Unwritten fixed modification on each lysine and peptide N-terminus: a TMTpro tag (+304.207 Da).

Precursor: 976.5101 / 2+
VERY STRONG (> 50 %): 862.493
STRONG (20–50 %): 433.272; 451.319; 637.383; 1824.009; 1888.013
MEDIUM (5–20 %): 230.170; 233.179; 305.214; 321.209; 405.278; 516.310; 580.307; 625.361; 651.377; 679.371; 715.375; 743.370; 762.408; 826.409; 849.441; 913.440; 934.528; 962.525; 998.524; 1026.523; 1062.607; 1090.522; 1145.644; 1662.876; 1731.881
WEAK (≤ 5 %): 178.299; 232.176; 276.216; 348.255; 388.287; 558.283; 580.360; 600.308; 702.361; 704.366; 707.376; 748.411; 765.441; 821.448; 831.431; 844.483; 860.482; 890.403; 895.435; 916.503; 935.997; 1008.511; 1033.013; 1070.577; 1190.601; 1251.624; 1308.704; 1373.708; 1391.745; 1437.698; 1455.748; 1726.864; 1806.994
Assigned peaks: y1 +K (451.319), y2 +E (580.360), y3 +G (637.383), y4 +Q (765.441), y5 +P (862.493), y7 +SL (1062.607), b1 +Q (433.272), b2 +M(ox) (580.307), b3 +Y (743.370), b4 +M(ox) (890.403), b6 +SL (1090.522), y4-NH3 (748.411), y5-H2O (844.483), y8-CH4SO (1145.644), y9-CH4SO (1308.704), y10-CH4SO (1455.748), b2-CH4SO (516.310), b3-CH4SO (679.371), b4-CH4SO (826.409), b5-CH4SO (913.440), b6-CH4SO (1026.523), b10-CH4SO (1437.698), a1 (405.278), a3 (715.375), cleaved tag (305.214)
Call: QM(ox)YM(ox)SLPQGEK 99%
Mods: oxidation on M2 and oxidation on M4; Formula: C72[13C]14H140N16[15N]4O26S2; Theoretical neutral mass: 1951.0040 Da; Matched intensity: 56%; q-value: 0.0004; Neutral mass: 1951.006 Da

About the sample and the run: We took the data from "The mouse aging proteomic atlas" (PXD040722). Sample species: Mus musculus. Sample details: strain: C57BL/6J; genotype: wild type; mixed in run: ages 6, 15, 24 and 30 months. Enzyme: trypsin. Acquired on Orbitrap Fusion Lumos.